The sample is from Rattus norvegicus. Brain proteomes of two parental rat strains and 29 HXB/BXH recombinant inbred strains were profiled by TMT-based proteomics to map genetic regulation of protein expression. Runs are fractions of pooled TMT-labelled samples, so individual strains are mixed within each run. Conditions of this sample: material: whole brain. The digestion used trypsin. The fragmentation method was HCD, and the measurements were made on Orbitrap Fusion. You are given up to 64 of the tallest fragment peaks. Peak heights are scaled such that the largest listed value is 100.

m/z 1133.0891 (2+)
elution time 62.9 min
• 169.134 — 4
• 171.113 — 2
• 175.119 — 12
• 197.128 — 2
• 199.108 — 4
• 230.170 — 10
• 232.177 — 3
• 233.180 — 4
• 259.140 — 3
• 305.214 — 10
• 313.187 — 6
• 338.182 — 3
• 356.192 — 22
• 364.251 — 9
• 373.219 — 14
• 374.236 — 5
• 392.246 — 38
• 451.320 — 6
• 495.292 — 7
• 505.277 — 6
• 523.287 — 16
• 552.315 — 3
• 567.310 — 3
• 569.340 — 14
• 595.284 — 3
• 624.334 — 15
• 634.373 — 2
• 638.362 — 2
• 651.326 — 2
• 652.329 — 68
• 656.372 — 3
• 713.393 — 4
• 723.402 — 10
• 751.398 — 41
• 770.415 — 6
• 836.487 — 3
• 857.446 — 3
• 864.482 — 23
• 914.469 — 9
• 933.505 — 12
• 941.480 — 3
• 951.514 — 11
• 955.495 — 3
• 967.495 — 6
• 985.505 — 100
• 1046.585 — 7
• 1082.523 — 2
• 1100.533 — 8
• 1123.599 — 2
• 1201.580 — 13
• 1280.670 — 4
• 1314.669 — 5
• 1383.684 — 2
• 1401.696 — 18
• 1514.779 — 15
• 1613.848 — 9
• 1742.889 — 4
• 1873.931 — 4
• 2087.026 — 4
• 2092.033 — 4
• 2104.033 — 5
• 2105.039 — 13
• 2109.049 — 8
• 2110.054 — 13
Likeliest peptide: [+304.2071]-SMEVLSITDAGSGGSPVPTR
Estimated confidence: 0.99
Modified residues: a TMTpro tag on the N-terminus
Theoretical neutral mass: 2264.1643 Da
Error: -0.3 ppm
Matched intensity: 85%
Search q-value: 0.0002
Precursor neutral mass: 2264.164 Da
Order not shown by the fragments: P16-V17, P18-T19
Assignments:
169.134,int. PV-28
171.113,int. PT-28
175.119,y1
197.128,int. PV
199.108,int. PT
259.140,y2-17
305.214,tag ion
356.192,y3-17
364.251,a1
373.219,y3
392.246,b1
495.292,a2
505.277,b2-18
523.287,b2
552.315,y5-17
569.340,y5
624.334,a3
638.362,y6-18
652.329,b3
656.372,y6
713.393,y7
723.402,a4
751.398,b4
770.415,y8
836.487,a5
857.446,y9
864.482,b5
914.469,y10
933.505,b6-18
951.514,b6
967.495,y11-18
985.505,y11
1046.585,b7-18
1082.523,y12-18
1100.533,y12
1201.580,y13
1280.670,b9
1314.669,y14
1383.684,y15-18
1401.696,y15
1514.779,y16
1613.848,y17
1742.889,y18
1873.931,y19